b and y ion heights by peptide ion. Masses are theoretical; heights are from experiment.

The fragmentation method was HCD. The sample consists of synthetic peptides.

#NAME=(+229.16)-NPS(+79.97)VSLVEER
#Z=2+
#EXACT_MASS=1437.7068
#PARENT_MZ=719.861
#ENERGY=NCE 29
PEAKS
175.119 | 38 [y(1)]
304.162 | 54 [y(2)]
344.213 | 100 [b(1)]
433.204 | 7 [y(3)]
441.266 | 3 [b(2)]
532.273 | 5 [y(4)]
645.357 | 5 [y(5)]
732.389 | 13 [y(6)]
831.457 | 16 [y(7)]
907.449 | 2 [b(6)]
1006.517 | 5 [b(7)]
1135.560 | 5 [b(8)]

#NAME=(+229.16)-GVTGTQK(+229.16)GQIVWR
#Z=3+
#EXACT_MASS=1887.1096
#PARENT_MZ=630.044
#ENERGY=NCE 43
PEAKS
175.119 | 100 [y(1)]
287.192 | 50 [b(1)]
361.198 | 24 [y(2)]
386.260 | 37 [b(2)]
460.267 | 14 [y(3)]
487.308 | 19 [b(3)]
544.329 | 23 [b(4)]
558.348 | 3 [y(7)++]
565.850 | 14 [b(7)++]
573.351 | 11 [y(4)]
594.361 | 26 [b(8)++]
622.377 | 9 [y(8)++]
645.377 | 21 [b(5)]
658.390 | 74 [b(9)++]
714.932 | 17 [b(10)++]
751.936 | 10 [y(11)++]
758.431 | 18 [y(6)]
764.467 | 7 [b(11)++]
773.435 | 13 [b(6)]
801.470 | 3 [y(12)++]
857.506 | 7 [b(12)++]
1115.689 | 4 [y(7)]
1243.747 | 2 [y(8)]
1344.795 | 2 [y(9)]
1401.816 | 2 [y(10)]
1502.864 | 2 [y(11)]

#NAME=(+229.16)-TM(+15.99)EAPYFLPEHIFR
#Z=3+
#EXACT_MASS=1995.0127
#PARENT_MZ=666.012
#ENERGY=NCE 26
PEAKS
175.119 | 12 [y(1)]
286.669 | 4 [y(4)++]
322.187 | 3 [y(2)]
399.716 | 43 [y(6)++]
435.271 | 3 [y(3)]
456.259 | 10 [y(7)++]
478.253 | 2 [b(2)]
529.793 | 4 [y(8)++]
572.330 | 8 [y(4)]
607.296 | 13 [b(3)]
659.851 | 10 [y(10)++]
678.333 | 39 [b(4)]
701.373 | 4 [y(5)]
781.382 | 3 [b(11)++]
798.426 | 100 [y(6)]
837.924 | 1 [b(12)++]
911.510 | 22 [y(7)]
938.449 | 33 [b(6)]
1058.578 | 11 [y(8)]
1085.517 | 28 [b(7)]
1198.602 | 12 [b(8)]
1221.641 | 3 [y(9)]
1318.694 | 6 [y(10)]

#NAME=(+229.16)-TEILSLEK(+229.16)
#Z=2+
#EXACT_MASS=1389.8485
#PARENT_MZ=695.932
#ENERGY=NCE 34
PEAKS
331.218 | 39 [b(1)]
376.276 | 83 [y(1)]
460.260 | 100 [b(2)]
505.318 | 52 [y(2)]
573.345 | 84 [b(3)]
686.429 | 67 [b(4)]
705.434 | 96 [y(4)]
773.461 | 38 [b(5)]
818.518 | 64 [y(5)]
886.545 | 17 [b(6)]
931.603 | 56 [y(6)]
1015.587 | 46 [b(7)]
1060.645 | 19 [y(7)]

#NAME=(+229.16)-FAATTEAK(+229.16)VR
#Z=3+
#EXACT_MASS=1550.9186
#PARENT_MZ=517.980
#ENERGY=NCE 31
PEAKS
175.119 | 61 [y(1)]
274.187 | 4 [y(2)]
316.226 | 2 [y(3)++]
351.745 | 100 [y(4)++]
377.239 | 4 [b(1)]
416.266 | 5 [y(5)++]
448.276 | 8 [b(2)]
466.790 | 4 [y(6)++]
517.314 | 10 [y(7)++]
519.313 | 10 [b(3)]
552.832 | 6 [y(8)++]
588.351 | 15 [y(9)++]
620.361 | 6 [b(4)]
639.877 | 26 [b(8)++]
689.411 | 30 [b(9)++]
702.482 | 1 [y(4)]
721.408 | 4 [b(5)]
850.451 | 9 [b(6)]

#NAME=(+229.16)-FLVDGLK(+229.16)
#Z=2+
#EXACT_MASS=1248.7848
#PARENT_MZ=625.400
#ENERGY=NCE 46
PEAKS
376.276 | 42 [y(1)]
377.239 | 100 [b(1)]
489.360 | 8 [y(2)]
490.323 | 52 [b(2)]
546.381 | 56 [y(3)]
589.391 | 12 [b(3)]
661.408 | 14 [y(4)]
704.418 | 29 [b(4)]
760.477 | 8 [y(5)]
761.440 | 12 [b(5)]
873.561 | 6 [y(6)]
874.524 | 3 [b(6)]

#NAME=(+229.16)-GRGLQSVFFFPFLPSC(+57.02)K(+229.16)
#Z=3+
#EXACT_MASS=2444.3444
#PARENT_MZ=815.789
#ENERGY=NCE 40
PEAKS
360.699 | 12 [y(4)++]
371.232 | 2 [b(5)++]
376.276 | 27 [y(1)]
414.748 | 13 [b(6)++]
443.293 | 2 [b(2)]
464.282 | 30 [b(7)++]
536.306 | 17 [y(2)]
537.817 | 54 [b(8)++]
611.351 | 42 [b(9)++]
613.398 | 2 [b(4)]
623.338 | 24 [y(3)]
684.885 | 20 [b(10)++]
720.391 | 100 [y(4)]
733.411 | 5 [b(11)++]
806.945 | 2 [b(12)++]
828.489 | 4 [b(6)]
833.475 | 12 [y(5)]
927.557 | 10 [b(7)]
980.544 | 5 [y(6)]
1074.626 | 15 [b(8)]
1077.596 | 13 [y(7)]
1221.694 | 12 [b(9)]
1368.763 | 6 [b(10)]

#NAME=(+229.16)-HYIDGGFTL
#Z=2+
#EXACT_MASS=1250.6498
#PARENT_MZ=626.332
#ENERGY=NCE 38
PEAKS
132.102 | 20 [y(1)]
233.150 | 70 [y(2)]
367.229 | 76 [b(1)]
379.705 | 30 [b(4)++]
408.216 | 50 [b(5)++]
436.727 | 71 [b(6)++]
510.261 | 2 [b(7)++]
530.292 | 79 [b(2)]
560.785 | 2 [b(8)++]
643.377 | 33 [b(3)]
758.403 | 40 [b(4)]
815.425 | 18 [b(5)]
872.446 | 100 [b(6)]
1019.515 | 16 [b(7)]

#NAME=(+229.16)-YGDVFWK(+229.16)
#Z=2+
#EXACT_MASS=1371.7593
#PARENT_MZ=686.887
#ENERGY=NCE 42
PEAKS
376.276 | 37 [y(1)]
393.234 | 14 [b(1)]
450.255 | 7 [b(2)]
562.355 | 28 [y(2)]
565.282 | 100 [b(3)]
664.350 | 26 [b(4)]
709.423 | 16 [y(3)]
808.492 | 11 [y(4)]
811.419 | 16 [b(5)]
923.519 | 2 [y(5)]
980.540 | 6 [y(6)]
997.498 | 2 [b(6)]

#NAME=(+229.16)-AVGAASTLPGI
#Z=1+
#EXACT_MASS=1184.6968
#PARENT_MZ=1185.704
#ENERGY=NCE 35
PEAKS
189.123 | 1 [y(2)]
286.176 | 35 [y(3)]
301.207 | 98 [b(1)]
399.260 | 4 [y(4)]
400.276 | 73 [b(2)]
457.297 | 60 [b(3)]
528.334 | 100 [b(4)]
599.371 | 81 [b(5)]
686.403 | 79 [b(6)]
787.451 | 63 [b(7)]
900.535 | 15 [b(8)]